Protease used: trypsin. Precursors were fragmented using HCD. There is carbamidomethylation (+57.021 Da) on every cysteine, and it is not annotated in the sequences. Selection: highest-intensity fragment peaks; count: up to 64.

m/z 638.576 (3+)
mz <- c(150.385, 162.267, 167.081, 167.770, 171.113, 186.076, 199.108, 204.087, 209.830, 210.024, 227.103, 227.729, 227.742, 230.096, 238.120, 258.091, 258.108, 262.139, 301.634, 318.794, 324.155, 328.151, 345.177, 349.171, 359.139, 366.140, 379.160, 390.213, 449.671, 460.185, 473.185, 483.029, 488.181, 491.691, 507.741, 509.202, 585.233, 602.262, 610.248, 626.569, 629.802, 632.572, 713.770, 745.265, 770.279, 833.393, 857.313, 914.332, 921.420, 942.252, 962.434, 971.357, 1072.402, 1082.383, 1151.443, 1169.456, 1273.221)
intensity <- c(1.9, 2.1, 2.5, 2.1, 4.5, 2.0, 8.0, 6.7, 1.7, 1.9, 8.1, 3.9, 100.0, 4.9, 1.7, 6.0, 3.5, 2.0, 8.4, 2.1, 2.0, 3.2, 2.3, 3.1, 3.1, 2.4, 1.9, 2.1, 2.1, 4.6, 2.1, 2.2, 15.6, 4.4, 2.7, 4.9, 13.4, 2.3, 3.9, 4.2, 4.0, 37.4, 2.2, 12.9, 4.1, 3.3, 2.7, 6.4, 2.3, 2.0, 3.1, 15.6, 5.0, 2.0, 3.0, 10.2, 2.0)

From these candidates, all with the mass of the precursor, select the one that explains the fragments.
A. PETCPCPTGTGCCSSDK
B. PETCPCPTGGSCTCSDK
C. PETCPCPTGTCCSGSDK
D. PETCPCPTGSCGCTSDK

Best fit: B

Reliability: confident, 99%
Fragment annotation:
- 199.108: a2+
- 227.103: b2+
- 230.096: CP-CO internal
- 258.091: CP internal
- 262.139: y2+
- 328.151: b3+
- 349.171: y3+
- 359.139: TCP internal
- 460.185: a4+
- 488.181: b4+
- 509.202: y4+
- 585.233: b5+
- 610.248: y5+
- 632.572: prec-H2O+++
- 713.770: y13++
- 745.265: b6+
- 770.279: y6+
- 857.313: y7+
- 914.332: y8+
- 971.357: y9+
- 1072.402: y10+
- 1151.443: y11-H2O+
- 1169.456: y11+